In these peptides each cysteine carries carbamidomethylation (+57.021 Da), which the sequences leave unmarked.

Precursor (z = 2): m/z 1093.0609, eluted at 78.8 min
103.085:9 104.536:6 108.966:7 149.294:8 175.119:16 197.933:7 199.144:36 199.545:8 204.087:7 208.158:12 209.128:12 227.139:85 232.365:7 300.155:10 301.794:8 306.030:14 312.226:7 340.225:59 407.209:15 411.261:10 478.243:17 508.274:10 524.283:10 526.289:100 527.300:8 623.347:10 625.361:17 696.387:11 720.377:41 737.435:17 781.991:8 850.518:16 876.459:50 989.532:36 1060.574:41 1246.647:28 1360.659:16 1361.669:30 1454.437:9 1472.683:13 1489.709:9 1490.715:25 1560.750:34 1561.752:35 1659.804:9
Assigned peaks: 175.119 y1, 407.209 y3, 478.243 y4, 720.377 y6, 876.459 y8, 989.532 y9, 1060.574 y10, 1246.647 y12, 1489.709 y14, 1560.750 y15, 1659.804 y16, 227.139 b2, 340.225 b3, 411.261 b4, 526.289 b5, 625.361 b6, 696.387 b7, 1472.683 y14-NH3, 209.128 b2-H2O, 508.274 b5-H2O, 199.144 a2, 312.226 a3, 300.155 internal LAD, 1561.752 y15 M+1
Candidates: {"(ac)-ALLADVAENGEALGVLEATMR": 0.85}
Formula: C93H157N25O33S
Theoretical neutral mass: 2184.1096 Da
Precursor mass error: -1.1 ppm
Intensity explained: 74%
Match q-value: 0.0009
Species: Homo sapiens

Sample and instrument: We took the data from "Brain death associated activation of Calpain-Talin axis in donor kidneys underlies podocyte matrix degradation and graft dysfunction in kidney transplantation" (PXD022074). The sample is from Homo sapiens. The study asks whether proteolytic degradation of podocyte cytoskeletal proteins in kidneys donated after brain death relates to post-transplant graft dysfunction. Pooled donor kidney biopsies from suboptimal and good outcome groups were separated by SDS-PAGE, and gel lanes were cut into slices for protein topography and migration analysis (PROTOMAP). Each pool was run in two aliquot lanes. Sample conditions: run type: fraction series; material: kidney cortex biopsy, pooled; fraction: gel slice 22. Enzyme used for proteolysis: trypsin. Spectrometer: Q Exactive HF.